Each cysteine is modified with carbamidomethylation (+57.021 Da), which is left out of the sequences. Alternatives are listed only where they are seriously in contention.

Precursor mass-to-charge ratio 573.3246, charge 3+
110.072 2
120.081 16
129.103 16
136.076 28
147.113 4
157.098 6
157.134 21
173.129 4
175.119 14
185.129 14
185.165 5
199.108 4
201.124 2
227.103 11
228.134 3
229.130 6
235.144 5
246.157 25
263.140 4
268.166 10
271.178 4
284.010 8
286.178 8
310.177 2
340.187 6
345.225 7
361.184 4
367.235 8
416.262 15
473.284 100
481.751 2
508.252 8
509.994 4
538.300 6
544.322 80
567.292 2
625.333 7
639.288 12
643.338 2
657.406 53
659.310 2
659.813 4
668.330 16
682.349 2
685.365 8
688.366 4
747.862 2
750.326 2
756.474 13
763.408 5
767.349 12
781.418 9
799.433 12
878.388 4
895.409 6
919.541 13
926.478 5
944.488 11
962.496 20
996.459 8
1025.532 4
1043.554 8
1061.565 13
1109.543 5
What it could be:
* GVGSTLGAGVYVLAGAVAR | firm
Monoisotopic mass: 1716.9523 Da | Organism: Homo sapiens | Order taken from the database: G1-V2, G3-A8, G9-V10
Annotation: 129.103 -> a2, 136.076 -> imm Y, 157.098 -> b2, 157.134 -> int LA-CO, 175.119 -> y1, 185.129 -> int LA, 228.134 -> int AGV, 229.130 -> y2-NH3, 235.144 -> int VY-CO, 246.157 -> y2, 263.140 -> int VY, 345.225 -> y3, 416.262 -> y4, 473.284 -> y5, 544.322 -> y6, 625.333 -> b8-H2O, 643.338 -> b8, 657.406 -> y7, 682.349 -> b9-H2O, 756.474 -> y8, 781.418 -> b10-H2O, 799.433 -> b10, 919.541 -> y9, 944.488 -> b11-H2O, 962.496 -> b11, 1043.554 -> b12-H2O, 1061.565 -> b12

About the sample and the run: Taxon: Homo sapiens. Fragmentation | HCD.